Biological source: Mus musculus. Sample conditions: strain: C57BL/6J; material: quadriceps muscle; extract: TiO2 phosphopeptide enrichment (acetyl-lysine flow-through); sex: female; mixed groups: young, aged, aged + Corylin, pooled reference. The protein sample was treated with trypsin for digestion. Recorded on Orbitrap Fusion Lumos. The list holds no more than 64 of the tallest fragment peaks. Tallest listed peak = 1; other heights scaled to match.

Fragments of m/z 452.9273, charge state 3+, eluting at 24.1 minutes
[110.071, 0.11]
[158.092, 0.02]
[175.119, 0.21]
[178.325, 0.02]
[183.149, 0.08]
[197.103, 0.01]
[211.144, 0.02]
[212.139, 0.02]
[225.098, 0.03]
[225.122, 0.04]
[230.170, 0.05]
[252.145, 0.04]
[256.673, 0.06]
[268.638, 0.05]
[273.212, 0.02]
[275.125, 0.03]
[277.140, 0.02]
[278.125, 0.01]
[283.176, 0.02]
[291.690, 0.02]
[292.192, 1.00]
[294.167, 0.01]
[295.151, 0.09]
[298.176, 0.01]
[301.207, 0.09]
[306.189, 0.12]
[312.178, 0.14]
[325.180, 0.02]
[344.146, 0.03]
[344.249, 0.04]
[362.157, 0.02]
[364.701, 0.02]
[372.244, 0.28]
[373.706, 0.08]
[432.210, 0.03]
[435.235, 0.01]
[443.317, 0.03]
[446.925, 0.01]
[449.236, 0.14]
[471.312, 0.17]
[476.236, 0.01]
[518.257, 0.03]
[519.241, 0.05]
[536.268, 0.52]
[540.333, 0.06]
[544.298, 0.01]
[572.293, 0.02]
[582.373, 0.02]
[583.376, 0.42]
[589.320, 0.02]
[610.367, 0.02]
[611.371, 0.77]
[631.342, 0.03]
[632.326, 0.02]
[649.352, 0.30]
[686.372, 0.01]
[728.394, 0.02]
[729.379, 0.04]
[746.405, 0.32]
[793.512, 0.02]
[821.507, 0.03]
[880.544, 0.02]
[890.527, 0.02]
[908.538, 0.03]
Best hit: [+229.1629]-AAVS[-18.0106]APLSHHR - 90%
Formula: C57[13C]4H98N19[15N]O15; Mass error: -1.8 ppm; Share of listed intensity explained: 76%; Protein match: Histidine-rich calcium-binding protein (Hrc, Q9WVE4); Stretches of unproven order: none
Matched peaks: 110.071 imm(H) | 158.092 y1-NH3 | 175.119 y1 | 183.149 internal-PL-CO | 197.103 internal-SH-CO | 211.144 internal-PL | 225.098 internal-SH | 225.122 y3(2+) | 230.170 tag ion | 268.638 y4(2+) | 273.212 a1 | 275.125 internal-HH | 294.167 y2-H2O | 295.151 y2-NH3 | 298.176 internal-PLS | 301.207 b1 | 312.178 y2 | 325.180 y5(2+) | 344.146 internal-SHH-H2O | 344.249 a2 | 362.157 internal-SHH | 364.701 y6-H2O(2+) | 372.244 b2 | 373.706 y6(2+) | 432.210 y3-NH3 | 435.235 internal-PLSH | 443.317 a3 | 446.925 precursor-H2O(3+) | 449.236 y3 | 471.312 b3 | 518.257 y4-H2O | 519.241 y4-NH3 | 536.268 y4 | 540.333 b4 | 572.293 internal-PLSHH | 583.376 a5 | 611.371 b5 | 631.342 y5-H2O | 632.326 y5-NH3 | 649.352 y5 | 728.394 y6-H2O | 729.379 y6-NH3 | 746.405 y6 | 793.512 a7 | 821.507 b7 | 880.544 a8 | 890.527 b8-H2O | 908.538 b8